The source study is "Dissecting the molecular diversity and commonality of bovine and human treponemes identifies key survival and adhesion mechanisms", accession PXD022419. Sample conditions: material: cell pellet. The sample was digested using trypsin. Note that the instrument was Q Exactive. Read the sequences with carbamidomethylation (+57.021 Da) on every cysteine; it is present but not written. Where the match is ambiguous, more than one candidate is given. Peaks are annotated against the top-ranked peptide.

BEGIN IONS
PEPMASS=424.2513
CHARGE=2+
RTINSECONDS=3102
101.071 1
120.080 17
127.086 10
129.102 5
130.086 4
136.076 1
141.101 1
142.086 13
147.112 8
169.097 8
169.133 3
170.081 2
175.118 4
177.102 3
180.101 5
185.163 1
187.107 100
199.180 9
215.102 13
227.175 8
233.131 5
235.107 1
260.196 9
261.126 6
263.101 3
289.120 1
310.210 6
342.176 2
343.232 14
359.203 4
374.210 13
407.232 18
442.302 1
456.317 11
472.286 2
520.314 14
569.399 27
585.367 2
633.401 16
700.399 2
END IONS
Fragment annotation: [(147.112, "y1"), (260.196, "y2"), (407.232, "y3"), (520.314, "y4"), (633.401, "y5"), (215.102, "b2"), (129.102, "y1-H2O"), (130.086, "y1-NH3"), (343.232, "y3-CH4SO"), (456.317, "y4-CH4SO"), (569.399, "y5-CH4SO"), (187.107, "a2"), (199.180, "internal LI-CO"), (227.175, "internal LI"), (233.131, "internal IM[Oxidation]-CO"), (261.126, "internal IM[Oxidation]"), (374.210, "internal LIM[Oxidation]")]
Sequence: DVLIM[Oxidation]LK
Reliability: confident, 99%
PTMs: oxidation on M5
Explained intensity: 75%
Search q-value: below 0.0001
Stretches of unproven order: D1-V2